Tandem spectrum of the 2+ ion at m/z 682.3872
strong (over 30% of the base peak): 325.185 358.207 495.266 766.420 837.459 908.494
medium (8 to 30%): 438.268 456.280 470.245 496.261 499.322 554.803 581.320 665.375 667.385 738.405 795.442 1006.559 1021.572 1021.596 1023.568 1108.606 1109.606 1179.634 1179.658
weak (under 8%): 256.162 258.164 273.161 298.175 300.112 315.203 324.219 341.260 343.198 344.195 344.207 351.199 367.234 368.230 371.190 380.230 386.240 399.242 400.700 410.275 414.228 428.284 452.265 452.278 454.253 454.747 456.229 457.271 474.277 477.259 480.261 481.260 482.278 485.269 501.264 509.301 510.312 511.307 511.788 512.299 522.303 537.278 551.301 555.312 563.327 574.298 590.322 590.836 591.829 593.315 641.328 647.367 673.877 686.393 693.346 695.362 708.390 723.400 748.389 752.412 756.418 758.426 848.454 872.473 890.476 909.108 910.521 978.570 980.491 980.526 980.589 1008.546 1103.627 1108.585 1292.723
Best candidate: AIASLAATGLHPGGK
ID confidence: 99%
Could also be: none found
Calculated monoisotopic mass: 1362.7619 Da; Taxon: Homo sapiens; Precursor neutral mass: 1362.760 Da; Stretches of unproven order: G13-K15
Peak identities: y4 = 358.207; y5 = 495.266; y7 = 665.375; y8 = 766.420; y9 = 837.459; y10 = 908.494; y10^2 = 454.747; y11 = 1021.572; y12 = 1108.606; y12^2 = 554.803; y13 = 1179.658; y13^2 = 590.322; y14 = 1292.723; b3 = 256.162; b4 = 343.198; b5 = 456.280; b9 = 756.418; b11 = 1006.559; b12 = 1103.627; y10-H2O = 890.476; y13-H2O^2 = 581.320; b4-H2O = 325.185; b5-H2O = 438.268; b6-H2O = 509.301; b9-H2O = 738.405; a4 = 315.203; a5 = 428.284; a11 = 978.570; p-NH3^2 = 673.877

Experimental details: Taxonomy: Homo sapiens. Proteomic and phosphoproteomic profiling of esophagogastric junction adenocarcinoma tumors and paired normal adjacent tissues from patients. The design supports tumor versus normal adjacent tissue comparisons and comparison of proteomic subtypes among tumors. The sample: material: esophagogastric junction tissue. Peptides were generated by digestion with trypsin. Spectra were acquired on autoflex.